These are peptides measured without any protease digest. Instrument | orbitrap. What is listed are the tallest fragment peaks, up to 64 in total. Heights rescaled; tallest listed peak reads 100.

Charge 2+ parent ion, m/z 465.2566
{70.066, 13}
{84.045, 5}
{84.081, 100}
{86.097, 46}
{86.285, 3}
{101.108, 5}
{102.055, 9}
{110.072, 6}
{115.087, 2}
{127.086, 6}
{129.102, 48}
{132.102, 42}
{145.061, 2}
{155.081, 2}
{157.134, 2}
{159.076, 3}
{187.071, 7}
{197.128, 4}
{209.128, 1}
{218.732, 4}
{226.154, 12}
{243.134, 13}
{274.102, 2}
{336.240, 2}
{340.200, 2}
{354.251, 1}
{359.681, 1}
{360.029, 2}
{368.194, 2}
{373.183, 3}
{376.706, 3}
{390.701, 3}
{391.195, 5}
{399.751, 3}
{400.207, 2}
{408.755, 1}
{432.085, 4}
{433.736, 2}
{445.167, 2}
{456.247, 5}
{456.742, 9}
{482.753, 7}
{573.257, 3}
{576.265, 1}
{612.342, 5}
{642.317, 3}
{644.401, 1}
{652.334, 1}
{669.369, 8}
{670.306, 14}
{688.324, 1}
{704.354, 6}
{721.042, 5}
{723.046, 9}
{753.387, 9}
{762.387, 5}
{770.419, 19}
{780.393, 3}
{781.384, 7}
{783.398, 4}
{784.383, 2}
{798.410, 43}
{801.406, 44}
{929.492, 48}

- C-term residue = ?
  L/I, that is, leucine or isoleucine.

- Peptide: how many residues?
  Peptide length = 9 residues.

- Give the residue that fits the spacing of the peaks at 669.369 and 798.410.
  The distance between the peaks is 129.041, which fits the residue mass of glutamate (E), 129.043.

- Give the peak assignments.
  132.102 y1
576.265 y6
704.354 y7
801.406 y8
226.154 b2
354.251 b3
612.342 b6
669.369 b7
798.410 b8
243.134 y2-H2O
783.398 y8-H2O
784.383 y8-NH3
209.128 b2-NH3
336.240 b3-H2O
652.334 b7-NH3
780.393 b8-H2O
781.384 b8-NH3
390.701 b8-H2O++
391.195 b8-NH3++
101.108 a1
770.419 a8
456.247 p-H2O++
456.742 p-NH3++
145.061 GS internal
159.076 GE-CO internal
187.071 GE internal
274.102 SGE internal
340.200 PKN internal
70.066 imm P
84.045 imm E-H2O
84.081 imm K-NH3
86.097 imm L/I
102.055 imm E

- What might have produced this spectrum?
  KPKNGSGEL
Assignment confidence: secure, 99%